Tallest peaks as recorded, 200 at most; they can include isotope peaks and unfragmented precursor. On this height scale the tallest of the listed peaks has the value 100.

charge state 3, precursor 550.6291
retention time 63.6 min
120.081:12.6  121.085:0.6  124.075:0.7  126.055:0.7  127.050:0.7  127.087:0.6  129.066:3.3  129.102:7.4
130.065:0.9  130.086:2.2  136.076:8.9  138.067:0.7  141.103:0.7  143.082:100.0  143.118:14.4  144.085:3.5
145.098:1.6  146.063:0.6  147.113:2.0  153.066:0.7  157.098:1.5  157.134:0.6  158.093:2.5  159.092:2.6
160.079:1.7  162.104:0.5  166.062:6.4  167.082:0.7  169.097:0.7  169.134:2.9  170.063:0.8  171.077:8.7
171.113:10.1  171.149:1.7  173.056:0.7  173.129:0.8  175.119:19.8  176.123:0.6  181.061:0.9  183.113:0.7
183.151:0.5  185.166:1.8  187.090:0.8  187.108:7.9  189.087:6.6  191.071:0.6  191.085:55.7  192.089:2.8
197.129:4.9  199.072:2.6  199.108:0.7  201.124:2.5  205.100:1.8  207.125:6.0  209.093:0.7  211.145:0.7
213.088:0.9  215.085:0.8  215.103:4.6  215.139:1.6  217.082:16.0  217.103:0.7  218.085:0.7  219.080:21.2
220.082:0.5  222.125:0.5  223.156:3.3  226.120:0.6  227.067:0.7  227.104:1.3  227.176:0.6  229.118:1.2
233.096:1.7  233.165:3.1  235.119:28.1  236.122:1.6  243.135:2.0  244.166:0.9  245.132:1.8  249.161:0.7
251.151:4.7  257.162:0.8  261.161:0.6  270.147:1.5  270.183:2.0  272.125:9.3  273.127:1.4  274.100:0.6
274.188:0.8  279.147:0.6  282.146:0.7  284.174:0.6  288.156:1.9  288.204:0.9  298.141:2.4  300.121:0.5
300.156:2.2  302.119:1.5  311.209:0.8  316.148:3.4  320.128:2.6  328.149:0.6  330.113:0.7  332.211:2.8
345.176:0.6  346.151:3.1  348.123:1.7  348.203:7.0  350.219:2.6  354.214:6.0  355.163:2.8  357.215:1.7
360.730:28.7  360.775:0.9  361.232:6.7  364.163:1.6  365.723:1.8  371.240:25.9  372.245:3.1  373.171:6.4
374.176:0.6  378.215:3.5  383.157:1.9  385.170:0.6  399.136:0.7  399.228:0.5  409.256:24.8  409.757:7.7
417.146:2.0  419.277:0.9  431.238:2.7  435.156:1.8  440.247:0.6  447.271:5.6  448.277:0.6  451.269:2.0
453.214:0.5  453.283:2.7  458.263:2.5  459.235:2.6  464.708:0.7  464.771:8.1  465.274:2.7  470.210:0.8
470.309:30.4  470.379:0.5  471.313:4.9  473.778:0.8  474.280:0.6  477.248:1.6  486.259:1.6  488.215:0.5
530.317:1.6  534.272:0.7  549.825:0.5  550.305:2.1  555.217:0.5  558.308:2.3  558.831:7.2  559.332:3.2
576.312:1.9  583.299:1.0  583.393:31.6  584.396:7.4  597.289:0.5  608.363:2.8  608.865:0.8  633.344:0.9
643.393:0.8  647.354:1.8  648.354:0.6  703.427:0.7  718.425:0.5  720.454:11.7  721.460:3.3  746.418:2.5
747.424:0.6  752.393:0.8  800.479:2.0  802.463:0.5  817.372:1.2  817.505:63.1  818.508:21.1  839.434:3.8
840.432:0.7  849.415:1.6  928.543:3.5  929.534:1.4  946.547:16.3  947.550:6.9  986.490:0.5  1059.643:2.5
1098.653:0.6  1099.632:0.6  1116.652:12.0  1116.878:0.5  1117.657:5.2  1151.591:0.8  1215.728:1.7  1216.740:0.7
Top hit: SMTDVGIEPHIVPVR [high]
PTMs: none | Molecular formula: C72H120N20O22S | Calculated mass: 1648.8607 Da | Precursor error: +2.9 ppm | Matched intensity: 72% | Cleavages seen: 13 of 14 | Neutral mass: 1648.865 Da | Residues the ladder does not order: S1-M2
What each peak is: 175.119 is y1, 274.188 is y2, 371.240 is y3, 470.309 is y4, 583.393 is y5, 720.454 is y6, 360.730 is y6 2+, 817.505 is y7, 409.256 is y7 2+, 946.547 is y8, 473.778 is y8 2+, 530.317 is y9 2+, 1116.652 is y10, 558.831 is y10 2+, 1215.728 is y11, 608.363 is y11 2+, 219.080 is b2, 320.128 is b3, 435.156 is b4, 158.093 is y1-NH3, 257.162 is y2-NH3, 354.214 is y3-NH3, 453.283 is y4-NH3, 703.427 is y6-NH3, 800.479 is y7-NH3, 928.543 is y8-H2O, 464.771 is y8-H2O 2+, 1099.632 is y10-NH3, 302.119 is b3-H2O, 417.146 is b4-H2O, 191.085 is a2, 129.102 is VG-CO internal, 143.118 is GI-CO internal, 157.098 is VG internal, 169.134 is VP-CO internal, 171.113 is GI internal, 187.108 is DV-CO internal, 189.087 is TD-CO internal, 197.129 is VP internal, 199.072 is TD-H2O internal, 199.108 is EP-CO internal, 205.100 is MT-CO internal, 207.125 is PH-CO internal, 209.093 is EP-H2O internal, 215.085 is MT-H2O internal, 215.103 is DV internal, 215.139 is IE-CO internal, 217.082 is TD internal, 223.156 is HI-CO internal, 227.104 is EP internal, 233.096 is MT internal, 235.119 is PH internal, 243.135 is IE internal, 251.151 is HI internal, 270.183 is VGI internal, 272.125 is DVG internal, 282.146 is GIE-H2O internal, 298.141 is TDV-H2O internal, 300.156 is GIE internal, 316.148 is TDV internal, 330.113 is MTD-H2O internal, 346.151 is EPH-H2O internal, 348.123 is MTD internal, 348.203 is PHI internal, 350.219 is HIV internal, 364.163 is EPH internal, 373.171 is TDVG internal, 447.271 is PHIV internal, 477.248 is IEPH internal, 643.393 is PHIVPV internal, 176.123 is y1 iso1, 192.089 is a2 iso1, 218.085 is TD internal iso1, 220.082 is b2 iso1, 236.122 is PH internal iso1, 273.127 is DVG internal iso1, 361.232 is y6 2+ iso1, 372.245 is y3 iso1, 374.176 is TDVG internal iso1, 409.757 is y7 2+ iso1, 448.277 is PHIV internal iso1, 465.274 is y8-H2O 2+ iso1, 471.313 is y4 iso1, 474.280 is y8 2+ iso1, 559.332 is y10 2+ iso1, 584.396 is y5 iso1, 608.865 is y11 2+ iso1, 721.460 is y6 iso1, 818.508 is y7 iso1, 947.550 is y8 iso1, 1117.657 is y10 iso1, 1216.740 is y11 iso1

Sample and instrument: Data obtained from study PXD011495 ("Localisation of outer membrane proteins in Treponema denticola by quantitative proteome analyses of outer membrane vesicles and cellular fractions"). Species of origin: Treponema denticola ATCC 35405. Experimental condition: strain: ATCC 35405. Protease for the digest: trypsin. MS2 spectra: HCD, acquired on Q Exactive.